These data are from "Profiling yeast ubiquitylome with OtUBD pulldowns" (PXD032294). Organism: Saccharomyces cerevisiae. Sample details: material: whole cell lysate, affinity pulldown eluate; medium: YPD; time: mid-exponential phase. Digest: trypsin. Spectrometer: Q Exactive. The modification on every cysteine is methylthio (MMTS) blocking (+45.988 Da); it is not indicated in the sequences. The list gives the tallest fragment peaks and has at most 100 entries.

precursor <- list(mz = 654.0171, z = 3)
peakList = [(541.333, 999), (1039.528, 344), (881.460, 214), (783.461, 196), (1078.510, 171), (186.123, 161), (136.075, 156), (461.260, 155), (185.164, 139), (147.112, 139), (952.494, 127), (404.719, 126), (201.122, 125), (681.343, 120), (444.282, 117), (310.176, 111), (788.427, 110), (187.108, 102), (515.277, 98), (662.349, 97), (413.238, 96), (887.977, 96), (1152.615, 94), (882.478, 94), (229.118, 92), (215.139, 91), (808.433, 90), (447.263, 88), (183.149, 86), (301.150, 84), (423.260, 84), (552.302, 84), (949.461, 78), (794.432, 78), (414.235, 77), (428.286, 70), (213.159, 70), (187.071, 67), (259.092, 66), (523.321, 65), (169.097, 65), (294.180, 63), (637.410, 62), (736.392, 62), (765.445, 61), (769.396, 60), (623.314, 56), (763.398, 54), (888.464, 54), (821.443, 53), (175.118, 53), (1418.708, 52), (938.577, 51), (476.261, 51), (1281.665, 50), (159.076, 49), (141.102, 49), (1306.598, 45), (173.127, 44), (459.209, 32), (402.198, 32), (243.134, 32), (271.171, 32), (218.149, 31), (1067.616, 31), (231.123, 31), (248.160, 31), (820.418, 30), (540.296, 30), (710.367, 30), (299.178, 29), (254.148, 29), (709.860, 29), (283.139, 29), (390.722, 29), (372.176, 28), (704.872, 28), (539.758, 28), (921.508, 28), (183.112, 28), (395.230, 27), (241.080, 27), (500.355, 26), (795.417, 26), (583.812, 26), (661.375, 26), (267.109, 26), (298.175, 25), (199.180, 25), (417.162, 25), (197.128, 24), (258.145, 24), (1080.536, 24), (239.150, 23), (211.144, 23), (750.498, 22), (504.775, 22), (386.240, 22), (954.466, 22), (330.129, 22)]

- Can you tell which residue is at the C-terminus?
  That is lysine (K).

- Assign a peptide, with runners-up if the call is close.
  GKDIKHEISASLEELYK
Posterior probability: 0.99

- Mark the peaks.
  136.075 -> immonium Y | 147.112 -> y1 | 169.097 -> b2-NH3 | 186.123 -> b2 | 283.139 -> b3-H2O | 301.150 -> b3 | 310.176 -> y2 | 372.176 -> int LEE | 386.240 -> a4 | 404.719 -> b7²⁺ | 414.235 -> b4 | 423.260 -> y3 | 459.209 -> int SLEE | 461.260 -> b8²⁺ | 504.775 -> b9²⁺ | 540.296 -> b10²⁺ | 552.302 -> y4 | 583.812 -> b11²⁺ | 661.375 -> b6-H2O | 681.343 -> y5 | 704.872 -> b13²⁺ | 709.860 -> y12²⁺ | 710.367 -> y12²⁺ M+1 | 769.396 -> b14²⁺ | 794.432 -> y6 | 808.433 -> b7 | 821.443 -> y14-H2O²⁺ | 881.460 -> y7 | 921.508 -> b8 | 952.494 -> y8 | 1039.528 -> y9 | 1152.615 -> y10 | 1281.665 -> y11 | 1418.708 -> y12

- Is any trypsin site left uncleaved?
  After K2 and K5; 2 in total.